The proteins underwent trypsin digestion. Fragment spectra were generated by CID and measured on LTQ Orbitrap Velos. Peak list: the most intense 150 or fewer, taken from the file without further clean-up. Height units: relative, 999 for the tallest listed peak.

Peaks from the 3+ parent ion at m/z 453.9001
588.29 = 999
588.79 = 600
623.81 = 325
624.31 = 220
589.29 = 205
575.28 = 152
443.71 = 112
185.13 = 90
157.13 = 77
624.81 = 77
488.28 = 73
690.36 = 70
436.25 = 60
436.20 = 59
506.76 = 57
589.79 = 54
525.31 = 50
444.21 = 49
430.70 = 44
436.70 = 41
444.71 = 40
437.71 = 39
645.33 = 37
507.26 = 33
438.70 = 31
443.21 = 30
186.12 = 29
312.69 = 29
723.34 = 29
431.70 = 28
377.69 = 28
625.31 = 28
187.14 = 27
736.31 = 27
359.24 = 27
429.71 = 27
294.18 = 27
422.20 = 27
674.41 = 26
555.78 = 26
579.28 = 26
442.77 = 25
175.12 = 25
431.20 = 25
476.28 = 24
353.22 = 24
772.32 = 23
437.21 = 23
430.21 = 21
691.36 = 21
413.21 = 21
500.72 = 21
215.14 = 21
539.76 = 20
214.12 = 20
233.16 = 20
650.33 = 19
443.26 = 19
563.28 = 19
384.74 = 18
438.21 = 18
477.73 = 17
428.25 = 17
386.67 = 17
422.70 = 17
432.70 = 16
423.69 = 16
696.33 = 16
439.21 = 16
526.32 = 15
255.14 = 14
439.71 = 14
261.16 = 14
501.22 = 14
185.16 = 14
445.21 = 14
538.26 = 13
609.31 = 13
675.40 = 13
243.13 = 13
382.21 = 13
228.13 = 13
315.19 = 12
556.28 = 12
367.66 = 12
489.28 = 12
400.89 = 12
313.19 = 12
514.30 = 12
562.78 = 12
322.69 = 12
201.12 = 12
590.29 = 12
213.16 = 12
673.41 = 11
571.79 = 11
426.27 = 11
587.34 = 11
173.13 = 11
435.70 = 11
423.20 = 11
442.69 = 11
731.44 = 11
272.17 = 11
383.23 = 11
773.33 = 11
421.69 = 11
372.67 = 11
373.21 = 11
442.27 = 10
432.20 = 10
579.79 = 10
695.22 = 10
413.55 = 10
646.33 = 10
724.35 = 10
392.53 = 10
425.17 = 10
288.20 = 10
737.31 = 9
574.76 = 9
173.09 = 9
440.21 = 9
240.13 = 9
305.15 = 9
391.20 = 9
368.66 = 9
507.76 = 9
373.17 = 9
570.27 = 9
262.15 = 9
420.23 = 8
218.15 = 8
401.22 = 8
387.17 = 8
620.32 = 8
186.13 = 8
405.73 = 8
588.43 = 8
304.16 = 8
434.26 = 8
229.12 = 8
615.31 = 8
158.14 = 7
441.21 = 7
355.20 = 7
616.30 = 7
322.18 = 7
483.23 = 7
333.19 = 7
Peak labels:
- a2, 157.13
- a2+i, 158.14
- b2, 185.13
- y2-NH3, 201.12
- y2, 218.15
- internal Q[Deamidated]V, 229.12
- y6(2+), 312.69
- y6(2+)+i, 313.19
- internal LHA, 322.18
- y3, 355.20
- internal SGQ[Deamidated]V, 373.17
- y11(3+), 392.53
- y8(2+), 405.73
- y10(2+), 506.76
- y10(2+)+i, 507.26
- y10(2+)+2i, 507.76
- y5, 525.31
- y5+i, 526.32
- y11-H2O(2+), 579.28
- y11-H2O(2+)+i, 579.79
- y11(2+), 588.29
- y11(2+)+i, 588.79
- y11(2+)+2i, 589.29
- y11(2+)+3i, 589.79
- y12(2+), 623.81
- y12(2+)+i, 624.31
- y12(2+)+2i, 624.81
- y12(2+)+3i, 625.31
- b7, 736.31
- b7+i, 737.31
Peptide candidates:
- IAYDSGQ[Deamidated]VGLHAK 0.55